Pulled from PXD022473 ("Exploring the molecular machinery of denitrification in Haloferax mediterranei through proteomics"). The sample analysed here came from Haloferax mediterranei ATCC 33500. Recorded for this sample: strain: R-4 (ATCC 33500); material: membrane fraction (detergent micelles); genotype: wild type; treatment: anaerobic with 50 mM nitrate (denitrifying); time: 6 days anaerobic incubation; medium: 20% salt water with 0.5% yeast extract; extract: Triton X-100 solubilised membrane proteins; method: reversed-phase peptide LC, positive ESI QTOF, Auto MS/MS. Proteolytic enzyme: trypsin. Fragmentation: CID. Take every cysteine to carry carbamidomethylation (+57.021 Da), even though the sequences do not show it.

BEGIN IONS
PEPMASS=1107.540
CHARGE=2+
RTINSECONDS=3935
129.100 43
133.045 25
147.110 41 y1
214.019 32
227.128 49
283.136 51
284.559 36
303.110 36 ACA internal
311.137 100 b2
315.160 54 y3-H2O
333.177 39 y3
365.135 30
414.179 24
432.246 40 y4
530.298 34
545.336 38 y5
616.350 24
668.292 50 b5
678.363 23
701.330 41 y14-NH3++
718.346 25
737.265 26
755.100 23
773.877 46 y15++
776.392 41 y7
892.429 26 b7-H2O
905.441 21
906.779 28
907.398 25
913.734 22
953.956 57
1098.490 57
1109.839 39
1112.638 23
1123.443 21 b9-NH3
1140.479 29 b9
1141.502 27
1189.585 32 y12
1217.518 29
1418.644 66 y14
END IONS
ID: FYIEDKNDDGLGACAIVEGK (confidence 0.90)
PTMs: only the fixed ones
Calculated monoisotopic mass: 2213.0310 Da
Bonds covered: 10 of 19
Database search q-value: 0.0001
From protein: High potential iron-sulfur proteins family profile domain-containing protein (HFX_6278, I3RAZ0)
Position in protein: 93-112
Protein's organism: Haloferax mediterranei
Precursor neutral mass: 2213.065 Da
Residues whose order the peaks leave open: F1-Y2, I3-D5, N7-D8, G10-A13, C14-A15, E18-G19